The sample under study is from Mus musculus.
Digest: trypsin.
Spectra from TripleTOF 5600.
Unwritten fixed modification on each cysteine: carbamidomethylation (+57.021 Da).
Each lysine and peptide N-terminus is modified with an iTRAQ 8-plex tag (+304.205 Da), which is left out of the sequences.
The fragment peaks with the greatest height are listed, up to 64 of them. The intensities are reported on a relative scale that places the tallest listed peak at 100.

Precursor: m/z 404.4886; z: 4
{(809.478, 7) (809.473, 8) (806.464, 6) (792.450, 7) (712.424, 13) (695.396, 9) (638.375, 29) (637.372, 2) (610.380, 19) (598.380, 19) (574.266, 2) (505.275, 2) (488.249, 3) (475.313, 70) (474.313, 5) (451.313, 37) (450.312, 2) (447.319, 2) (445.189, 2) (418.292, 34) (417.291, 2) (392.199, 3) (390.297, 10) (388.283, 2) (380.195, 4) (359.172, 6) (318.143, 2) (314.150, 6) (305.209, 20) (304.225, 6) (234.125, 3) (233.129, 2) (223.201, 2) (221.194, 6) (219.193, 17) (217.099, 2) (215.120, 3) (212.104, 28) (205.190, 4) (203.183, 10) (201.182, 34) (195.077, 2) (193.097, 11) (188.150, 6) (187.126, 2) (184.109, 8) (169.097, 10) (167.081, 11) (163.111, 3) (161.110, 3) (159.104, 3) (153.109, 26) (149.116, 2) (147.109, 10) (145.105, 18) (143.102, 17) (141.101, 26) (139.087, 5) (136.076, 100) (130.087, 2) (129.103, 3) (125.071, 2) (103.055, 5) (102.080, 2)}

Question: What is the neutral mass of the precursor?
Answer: In daltons, 1613.925, from (m/z − 1.00728) × 4.

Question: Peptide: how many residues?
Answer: Length: 9 residues.

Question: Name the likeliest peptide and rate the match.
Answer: IGYPAPNFK (99%)

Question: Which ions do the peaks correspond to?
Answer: 451.313 y1, 598.380 y2, 712.424 y3, 809.478 y4, 418.292 b1, 475.313 b2, 638.375 b3, 806.464 b5, 695.396 y3-17, 792.450 y4-17, 390.297 a1, 447.319 a2, 610.380 a3, 141.101 internal-PA-28, 169.097 internal-PA, 318.143 internal-GYP, 136.076 immonium Y, 305.209 intact tag

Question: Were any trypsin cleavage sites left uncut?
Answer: No.

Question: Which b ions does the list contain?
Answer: b1, b2, b3 and b5.

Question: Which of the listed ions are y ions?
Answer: y1, y2, y3 and y4.

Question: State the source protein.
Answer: Peroxiredoxin-1 (Prdx1, P35700), residues 8 to 16.